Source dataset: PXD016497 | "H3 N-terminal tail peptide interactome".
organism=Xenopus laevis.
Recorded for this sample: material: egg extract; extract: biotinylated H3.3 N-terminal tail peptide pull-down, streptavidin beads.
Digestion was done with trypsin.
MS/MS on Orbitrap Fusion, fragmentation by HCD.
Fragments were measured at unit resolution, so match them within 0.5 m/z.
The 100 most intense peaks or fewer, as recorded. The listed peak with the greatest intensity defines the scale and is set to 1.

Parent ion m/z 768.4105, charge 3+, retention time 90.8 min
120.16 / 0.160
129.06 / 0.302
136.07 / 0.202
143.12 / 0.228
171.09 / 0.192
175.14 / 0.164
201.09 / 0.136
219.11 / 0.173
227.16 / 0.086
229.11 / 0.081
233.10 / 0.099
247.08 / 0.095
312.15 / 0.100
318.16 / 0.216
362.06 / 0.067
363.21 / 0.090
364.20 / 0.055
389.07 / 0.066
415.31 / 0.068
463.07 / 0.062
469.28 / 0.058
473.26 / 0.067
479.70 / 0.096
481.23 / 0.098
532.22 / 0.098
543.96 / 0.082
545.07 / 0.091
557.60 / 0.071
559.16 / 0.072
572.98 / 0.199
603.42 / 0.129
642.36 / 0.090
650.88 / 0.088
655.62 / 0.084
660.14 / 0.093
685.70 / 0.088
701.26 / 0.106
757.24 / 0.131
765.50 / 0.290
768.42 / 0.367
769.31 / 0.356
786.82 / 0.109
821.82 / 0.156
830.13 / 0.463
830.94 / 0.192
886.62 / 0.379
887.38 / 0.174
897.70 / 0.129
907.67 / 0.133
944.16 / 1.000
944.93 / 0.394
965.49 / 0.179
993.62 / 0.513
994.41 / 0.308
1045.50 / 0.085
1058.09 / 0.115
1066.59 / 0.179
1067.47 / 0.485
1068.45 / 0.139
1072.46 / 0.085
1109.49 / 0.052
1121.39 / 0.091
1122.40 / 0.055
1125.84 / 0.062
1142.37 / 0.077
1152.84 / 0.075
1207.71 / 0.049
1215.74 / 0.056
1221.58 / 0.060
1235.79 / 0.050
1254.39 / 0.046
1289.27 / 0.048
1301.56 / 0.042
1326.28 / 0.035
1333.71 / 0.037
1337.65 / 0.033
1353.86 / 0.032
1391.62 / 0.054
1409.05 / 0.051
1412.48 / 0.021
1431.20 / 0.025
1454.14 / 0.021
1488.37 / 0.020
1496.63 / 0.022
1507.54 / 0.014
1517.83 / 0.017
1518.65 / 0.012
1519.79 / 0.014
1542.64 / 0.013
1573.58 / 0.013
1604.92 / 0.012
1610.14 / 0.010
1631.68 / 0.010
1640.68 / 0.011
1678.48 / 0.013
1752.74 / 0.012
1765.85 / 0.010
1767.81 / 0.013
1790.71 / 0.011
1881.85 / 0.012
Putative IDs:
#1 AVFVDLEQTVIGEIRTGHYR (confidence 98%)
Mods: none
Share of listed intensity explained: 41%
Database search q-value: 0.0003
Observed mass: 2302.210 Da
Assignments: 175.14 = y1 +R, 545.07 = y9++, 650.88 = y11++ +VI, 765.50 = y13++ +QT, 830.13 = y14++ +E, 944.16 = y16++ +DL, 993.62 = y17++ +V, 1067.47 = y18++ +F, 171.09 = b2 +AV, 318.16 = b3 +F, 1215.74 = b11, 1058.09 = y18-H2O++, 143.12 = a2, 532.22 = y4 or b5, 701.26 = b13++ or y12++, 886.62 = y15++ or b16++, 120.16 = imm(F), 136.07 = imm(Y)